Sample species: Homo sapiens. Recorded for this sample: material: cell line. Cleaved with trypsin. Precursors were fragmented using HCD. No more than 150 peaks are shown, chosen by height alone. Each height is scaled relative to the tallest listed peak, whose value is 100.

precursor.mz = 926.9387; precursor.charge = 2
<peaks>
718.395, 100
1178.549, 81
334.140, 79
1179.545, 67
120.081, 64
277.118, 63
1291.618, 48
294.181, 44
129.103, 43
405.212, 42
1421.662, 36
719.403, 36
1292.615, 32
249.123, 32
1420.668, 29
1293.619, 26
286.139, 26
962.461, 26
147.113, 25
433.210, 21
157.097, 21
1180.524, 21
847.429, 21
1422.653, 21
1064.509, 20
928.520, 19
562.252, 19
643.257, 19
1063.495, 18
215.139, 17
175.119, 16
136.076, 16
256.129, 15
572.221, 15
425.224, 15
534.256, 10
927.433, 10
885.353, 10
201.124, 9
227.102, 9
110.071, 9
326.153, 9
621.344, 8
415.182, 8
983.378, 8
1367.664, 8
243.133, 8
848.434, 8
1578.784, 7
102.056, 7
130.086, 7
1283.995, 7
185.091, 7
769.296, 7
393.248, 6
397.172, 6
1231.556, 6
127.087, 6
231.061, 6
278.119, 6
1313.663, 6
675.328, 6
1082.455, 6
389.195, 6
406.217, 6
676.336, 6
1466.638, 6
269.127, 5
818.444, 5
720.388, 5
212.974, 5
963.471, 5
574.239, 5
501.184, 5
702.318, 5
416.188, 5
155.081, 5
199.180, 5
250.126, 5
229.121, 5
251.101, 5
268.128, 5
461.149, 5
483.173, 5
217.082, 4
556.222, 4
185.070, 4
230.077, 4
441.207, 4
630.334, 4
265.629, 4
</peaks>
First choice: FEGVELN[+0.9840]TDEPPMVFK (0.99)
PTMs: deamidation on N7
Chemical formula: C84H125N17O28S
Calculated monoisotopic mass: 1851.8601 Da
Cleavages seen: 13 of 15
Source protein: Ubiquitin carboxyl-terminal hydrolase 14 (USP14, P54578)
Taxon: Homo sapiens
Peak annotations:
y1 +K: 147.11
y2 +F: 294.18
y3 +V: 393.25
y5 +PM: 621.34
y6 +P: 718.40
y7 +E: 847.43
y8 +D: 962.46
y9 +T: 1063.50
y10 +N[+0.9840]: 1178.55
y11 +L: 1291.62
y12 +E: 1420.67
b2 +FE: 277.12
b3 +G: 334.14
b4 +V: 433.21
b5 +E: 562.25
b6 +L: 675.33
y1-H2O: 129.10
y1-NH3: 130.09
y12-NH3 2+: 702.32
a2: 249.12
a4: 405.21
a5: 534.26
GV internal: 157.10
EL-CO internal: 215.14
N[+0.9840]T internal: 217.08
EP internal: 227.10
EL internal: 243.13
EGV-H2O internal: 268.13
EGV internal: 286.14
PPM internal: 326.15
EGVE internal: 415.18
PPMV internal: 425.22
N[+0.9840]TDE internal: 461.15
immonium E: 102.06
immonium F: 120.08
a2 isotope: 250.13
b2 isotope: 278.12
a4 isotope: 406.22
EGVE internal isotope: 416.19
y6 isotope: 719.40
y7 isotope: 848.43
y8 isotope: 963.47
y10 isotope: 1179.55
y11 isotope: 1292.62
y11 2nd isotope: 1293.62
y12 isotope: 1421.66